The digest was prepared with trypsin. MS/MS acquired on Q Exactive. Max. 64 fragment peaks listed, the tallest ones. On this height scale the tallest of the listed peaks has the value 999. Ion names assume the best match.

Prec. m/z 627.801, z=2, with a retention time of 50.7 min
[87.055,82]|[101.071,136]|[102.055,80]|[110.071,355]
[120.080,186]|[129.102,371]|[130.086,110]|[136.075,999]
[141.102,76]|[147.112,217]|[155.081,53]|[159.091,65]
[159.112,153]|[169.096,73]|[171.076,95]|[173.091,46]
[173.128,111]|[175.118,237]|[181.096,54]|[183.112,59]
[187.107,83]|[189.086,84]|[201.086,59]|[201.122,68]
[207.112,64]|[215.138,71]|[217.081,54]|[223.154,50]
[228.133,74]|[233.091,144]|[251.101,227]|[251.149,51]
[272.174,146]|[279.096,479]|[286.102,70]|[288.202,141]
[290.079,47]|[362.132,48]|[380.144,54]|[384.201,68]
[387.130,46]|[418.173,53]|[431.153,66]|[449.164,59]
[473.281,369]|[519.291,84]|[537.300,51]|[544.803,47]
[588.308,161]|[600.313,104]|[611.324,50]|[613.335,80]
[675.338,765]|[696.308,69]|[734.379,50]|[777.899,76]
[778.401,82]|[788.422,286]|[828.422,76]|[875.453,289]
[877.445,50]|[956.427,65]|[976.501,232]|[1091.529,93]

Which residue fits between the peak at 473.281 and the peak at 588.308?
The interval measures 115.027 and matches aspartate (D), residue mass 115.027.

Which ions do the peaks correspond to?
y1 +R 175.118
y2 +L 288.202
y4 +GQ 473.281
y5 +D 588.308
y6 +S 675.338
y7 +L 788.422
y8 +S 875.453
y9 +T 976.501
y10 +D 1091.529
b2 +YD 279.096
b3 +T 380.144
b3-H2O 362.132
b4-H2O 449.164
a2 251.101
internal TS-H2O 171.076
internal SL-CO 173.128
internal SL-H2O 183.112
internal TS 189.086
internal SL 201.122
internal DT 217.081
Imm-Q 101.071
Imm-Y 136.075

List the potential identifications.
YDTSLSDGQLR
Match confidence: secure

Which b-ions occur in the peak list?
b2 and b3.

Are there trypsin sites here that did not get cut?
None present.

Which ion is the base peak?
The peak at m/z 136.075 comes from Imm-Y, that is, the immonium ion of tyrosine.

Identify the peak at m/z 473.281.
The peak at m/z 473.281 is y4: the last 4 residues (GQLR), charge 1+.